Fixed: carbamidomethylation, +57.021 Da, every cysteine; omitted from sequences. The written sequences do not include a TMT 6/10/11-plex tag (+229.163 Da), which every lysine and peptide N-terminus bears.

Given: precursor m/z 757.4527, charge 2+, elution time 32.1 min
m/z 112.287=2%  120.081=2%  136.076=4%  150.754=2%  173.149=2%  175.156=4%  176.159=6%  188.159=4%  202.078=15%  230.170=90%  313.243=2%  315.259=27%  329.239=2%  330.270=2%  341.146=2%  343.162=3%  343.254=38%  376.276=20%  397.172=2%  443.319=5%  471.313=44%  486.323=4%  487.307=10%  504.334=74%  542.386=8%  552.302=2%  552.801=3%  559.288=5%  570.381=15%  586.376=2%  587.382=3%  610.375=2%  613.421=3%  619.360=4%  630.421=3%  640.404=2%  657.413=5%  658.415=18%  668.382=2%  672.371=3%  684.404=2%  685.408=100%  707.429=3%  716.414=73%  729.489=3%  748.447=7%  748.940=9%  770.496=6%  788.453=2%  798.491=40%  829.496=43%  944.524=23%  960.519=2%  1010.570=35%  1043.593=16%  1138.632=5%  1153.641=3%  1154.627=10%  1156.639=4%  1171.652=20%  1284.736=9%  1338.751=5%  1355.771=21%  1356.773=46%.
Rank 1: IQVDLPDQK (prob. 99%)
Mods: only the fixed ones
Theoretical neutral mass: 1512.8917 Da
Precursor mass error: -0.6 ppm
Backbone bonds with an ion: 8 of 8
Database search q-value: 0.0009
Source protein: non-specific protein-tyrosine kinase (EU348_16755, A0A411DQV5)
Position in protein: 215-223
Measured neutral mass: 1512.891 Da
Termini: one end was not made by the enzyme
Stretches of unproven order: none
Explained peaks:
| m/z | ion |
|---|---|
| 230.170 | tag ion |
| 315.259 | a1 |
| 341.146 | internal PDQ |
| 343.162 | internal QVD |
| 343.254 | b1 |
| 376.276 | y1 |
| 443.319 | a2 |
| 471.313 | b2 |
| 486.323 | y2-18 |
| 487.307 | y2-17 |
| 504.334 | y2 |
| 542.386 | a3 |
| 570.381 | b3 |
| 619.360 | y3 |
| 657.413 | a4 |
| 668.382 | b4-17 |
| 685.408 | b4 |
| 716.414 | y4 |
| 748.447 | precursor-18^2+ |
| 748.940 | precursor-17^2+ |
| 770.496 | a5 |
| 798.491 | b5 |
| 829.496 | y5 |
| 944.524 | y6 |
| 1010.570 | b7 |
| 1043.593 | y7 |
| 1138.632 | b8 |
| 1153.641 | y8-18 |
| 1154.627 | y8-17 |
| 1171.652 | y8 |

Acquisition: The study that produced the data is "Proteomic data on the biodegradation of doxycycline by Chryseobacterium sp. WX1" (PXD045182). Sample organism: Chryseobacterium sp. P567. Digestion of the proteins employed trypsin. Which instrument and fragmentation? Orbitrap Exploris 480 and HCD.